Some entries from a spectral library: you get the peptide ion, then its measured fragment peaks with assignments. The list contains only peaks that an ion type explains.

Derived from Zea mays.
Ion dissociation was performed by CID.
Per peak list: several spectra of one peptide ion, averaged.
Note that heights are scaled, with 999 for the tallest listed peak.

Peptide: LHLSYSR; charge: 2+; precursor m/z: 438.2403
223.150	45	a2
251.145	125	b2
364.231	30	b3
381.692	211	y6 2+
408.183	36	y3-NH3
425.211	39	y3
494.227	47	y4-H2O
495.215	27	y4-NH3
501.238	12	internal HLSY
512.236	473	y4
607.309	95	y5-H2O
625.321	999	y5
745.351	18	y6-NH3
762.375	118	y6
Probability correct: 95%